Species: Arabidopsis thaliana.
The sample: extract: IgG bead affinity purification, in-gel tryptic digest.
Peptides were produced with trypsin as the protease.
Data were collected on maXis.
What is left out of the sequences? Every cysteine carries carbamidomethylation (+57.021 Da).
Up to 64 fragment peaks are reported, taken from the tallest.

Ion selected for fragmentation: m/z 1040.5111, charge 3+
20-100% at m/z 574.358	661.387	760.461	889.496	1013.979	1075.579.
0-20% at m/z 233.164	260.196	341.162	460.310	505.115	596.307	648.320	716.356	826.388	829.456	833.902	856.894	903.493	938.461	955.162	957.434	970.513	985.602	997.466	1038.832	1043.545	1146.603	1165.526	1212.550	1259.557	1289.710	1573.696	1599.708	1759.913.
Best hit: VGSAPPSPSSEFSDDLWATIWEVSNTVLK (prob. 90%)
Monoisotopic mass: 3118.5135 Da; Mass error: -0.7 ppm; Matched intensity: 52%; Bonds covered: 10 of 28; Measured neutral mass: 3118.511 Da; Residues the ladder does not order: V1-S7, P8-L16, W17-A18, T19-I20, T26-V27, L28-K29
Matched peaks: {"y2": 260.196, "y4": 460.310, "y5": 574.358, "y6": 661.387, "y7": 760.461, "y8": 889.496, "y9": 1075.579, "y11": 1289.710, "b7": 596.307, "b16": 1573.696, "b13-H2O": 1212.550}